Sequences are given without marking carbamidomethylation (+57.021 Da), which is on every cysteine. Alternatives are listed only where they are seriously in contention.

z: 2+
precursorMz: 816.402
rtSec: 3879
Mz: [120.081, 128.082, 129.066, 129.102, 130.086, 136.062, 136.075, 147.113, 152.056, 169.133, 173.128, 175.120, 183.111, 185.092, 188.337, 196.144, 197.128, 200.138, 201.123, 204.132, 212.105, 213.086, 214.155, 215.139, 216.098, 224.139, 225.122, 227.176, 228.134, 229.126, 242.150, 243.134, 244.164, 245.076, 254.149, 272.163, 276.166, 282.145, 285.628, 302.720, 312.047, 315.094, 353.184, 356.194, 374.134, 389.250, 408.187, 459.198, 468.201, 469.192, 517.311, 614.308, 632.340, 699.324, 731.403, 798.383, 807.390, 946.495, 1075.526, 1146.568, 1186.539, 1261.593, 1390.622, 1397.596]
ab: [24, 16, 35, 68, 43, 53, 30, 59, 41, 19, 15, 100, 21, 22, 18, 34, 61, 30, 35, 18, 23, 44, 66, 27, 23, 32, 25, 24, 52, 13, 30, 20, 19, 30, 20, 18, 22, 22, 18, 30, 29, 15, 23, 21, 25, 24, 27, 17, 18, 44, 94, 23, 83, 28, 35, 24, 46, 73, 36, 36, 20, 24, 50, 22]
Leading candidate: QLEDAESQVN(deam)QLTR, 0.98
Modified residues: deamidation on N10
Molecular formula: C66H110N20O28
Theoretical neutral mass: 1630.7798 Da
Matched intensity: 52%
Taxon: Caenorhabditis elegans
Precursor neutral mass: 1630.789 Da
Labelled peaks:
- y1, 175.120
- y4, 517.311
- y5, 632.340
- y8, 946.495
- a2, 214.155
- LT-H2O internal, 197.128
- QV internal, 228.134
- y12, 1390.622
- precursor-H2O++, 807.390
- b4-NH3, 469.192
- y10, 1146.568
- y9, 1075.526
- y6, 731.403
- b2-H2O, 224.139
- ED internal, 245.076
- QV-CO internal, 200.138
- b2, 242.150
- LT internal, 215.139
- b2-NH3, 225.122
- y11, 1261.593
- y3, 389.250
- SQ internal, 216.098
- b3-H2O, 353.184
- y2, 276.166
- LE internal, 243.134
- b4-H2O, 468.201

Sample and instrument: Species in the dataset: Caenorhabditis elegans and Homo sapiens. Protease used: trypsin. MS2 spectra: HCD, acquired on Q Exactive HF.